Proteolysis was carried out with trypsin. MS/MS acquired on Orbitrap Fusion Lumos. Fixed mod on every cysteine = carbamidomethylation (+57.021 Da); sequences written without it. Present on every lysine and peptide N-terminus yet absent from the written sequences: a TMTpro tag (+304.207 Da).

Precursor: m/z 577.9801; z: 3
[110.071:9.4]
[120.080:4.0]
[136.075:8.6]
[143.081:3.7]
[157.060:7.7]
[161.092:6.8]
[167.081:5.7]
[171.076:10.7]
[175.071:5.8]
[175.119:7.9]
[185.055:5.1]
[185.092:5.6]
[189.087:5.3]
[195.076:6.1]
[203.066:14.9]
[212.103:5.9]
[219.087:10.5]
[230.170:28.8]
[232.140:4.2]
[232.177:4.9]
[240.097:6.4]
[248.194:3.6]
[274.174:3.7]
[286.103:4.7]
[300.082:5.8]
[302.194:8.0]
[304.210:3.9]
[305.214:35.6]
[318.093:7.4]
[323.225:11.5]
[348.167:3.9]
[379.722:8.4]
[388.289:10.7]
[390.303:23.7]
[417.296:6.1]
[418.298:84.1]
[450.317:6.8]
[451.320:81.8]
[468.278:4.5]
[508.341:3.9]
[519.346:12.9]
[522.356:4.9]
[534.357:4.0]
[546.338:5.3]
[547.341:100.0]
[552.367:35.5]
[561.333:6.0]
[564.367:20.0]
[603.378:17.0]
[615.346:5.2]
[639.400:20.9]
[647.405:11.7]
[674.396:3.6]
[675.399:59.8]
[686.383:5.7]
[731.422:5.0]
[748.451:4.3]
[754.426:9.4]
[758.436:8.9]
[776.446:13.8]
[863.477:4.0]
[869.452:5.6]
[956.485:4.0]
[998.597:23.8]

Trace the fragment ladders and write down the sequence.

The neutral mass of the precursor (m/z 577.9801, 3+) is 1730.918 Da.

Series: y; read from: C-terminus; start: water plus a proton (19.018):
y1 451.320: +432.302 = K(+304.21)
y2 552.367: +101.047 = T
y3 639.400: +87.033 = S
y4 754.426: +115.026 = D
y5 869.452: +115.026 = D
y6 956.485: +87.033 = S
Beyond the last y ion, up to the whole peptide (MH+): 775.44 = a gap, left open

b ladder from the N-terminus, baseline proton = 1.007:
b1 418.298: +417.291 = L/I with the terminal +304.21
b2 547.341: +129.043 = E
b3 675.399: +128.058 = Q
b4 776.446: +101.047 = T
b5 863.477: +87.031 = S

This spectrum was matched to LEQTSDDSTK, which has a computed mass of 1730.918 Da. The masses do not tell L from I, so that choice is not read from the ladders.

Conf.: high
Labelled peaks: 161.092 = int. TS-CO; 171.076 = int. TS-H2O; 175.071 = int. SD-CO; 185.055 = int. SD-H2O; 189.087 = int. TS; 203.066 = int. SD; 300.082 = int. SDD-H2O; 305.214 = whole tag; 318.093 = int. SDD; 390.303 = a1; 418.298 = b1; 451.320 = y1; 519.346 = a2; 534.357 = y2-H2O; 547.341 = b2; 552.367 = y2; 639.400 = y3; 647.405 = a3; 675.399 = b3; 748.451 = a4; 754.426 = y4; 758.436 = b4-H2O; 776.446 = b4; 863.477 = b5; 869.452 = y5; 956.485 = y6